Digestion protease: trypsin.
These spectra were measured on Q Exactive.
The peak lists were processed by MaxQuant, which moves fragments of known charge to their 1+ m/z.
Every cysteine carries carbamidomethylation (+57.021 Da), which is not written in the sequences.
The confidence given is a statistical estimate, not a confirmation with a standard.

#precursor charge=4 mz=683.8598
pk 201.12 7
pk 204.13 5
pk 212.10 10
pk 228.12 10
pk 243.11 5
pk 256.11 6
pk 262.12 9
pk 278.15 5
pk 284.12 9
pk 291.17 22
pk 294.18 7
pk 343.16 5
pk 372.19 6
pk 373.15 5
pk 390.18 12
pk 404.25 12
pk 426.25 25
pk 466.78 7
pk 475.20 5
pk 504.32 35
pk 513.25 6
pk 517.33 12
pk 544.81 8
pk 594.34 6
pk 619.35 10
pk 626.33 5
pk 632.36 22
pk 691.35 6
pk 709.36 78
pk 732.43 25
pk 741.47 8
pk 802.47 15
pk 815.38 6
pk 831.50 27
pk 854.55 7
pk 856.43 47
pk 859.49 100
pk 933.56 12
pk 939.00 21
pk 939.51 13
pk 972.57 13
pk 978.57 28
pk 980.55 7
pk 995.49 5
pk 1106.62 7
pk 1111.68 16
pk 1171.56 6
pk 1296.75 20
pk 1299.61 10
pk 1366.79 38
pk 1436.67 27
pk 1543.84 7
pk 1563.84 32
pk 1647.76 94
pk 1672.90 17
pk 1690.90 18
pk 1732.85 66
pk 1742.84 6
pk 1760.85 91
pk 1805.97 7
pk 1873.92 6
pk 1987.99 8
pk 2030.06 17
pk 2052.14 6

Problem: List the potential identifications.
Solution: RPTAPADFWEQHPNIIGGLDLLSGK
ID confidence: 99%

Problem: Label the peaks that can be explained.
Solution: 201.12 [LS internal], 204.13 [y2], 212.10 [PN internal], 284.12 [PAD internal], 291.17 [y3], 343.16 [GGLD internal], 404.25 [y4], 426.25 [b4], 513.25 [b9-NH3 2+], 517.33 [y5], 594.34 [b6], 626.33 [y17 3+], 632.36 [y6], 691.35 [b7-H2O], 709.36 [b7], 802.47 [y8], 815.38 [b14-H2O 2+], 856.43 [b8], 859.49 [y9], 939.00 [y17 2+], 972.57 [y10], 1171.56 [b10], 1296.75 [y13], 1299.61 [b11], 1436.67 [b12], 1543.84 [y15-H2O], 1647.76 [b14], 1672.90 [y16-H2O], 1690.90 [y16], 1732.85 [a15], 1742.84 [b15-H2O], 1760.85 [b15], 1873.92 [b16], 1987.99 [b18]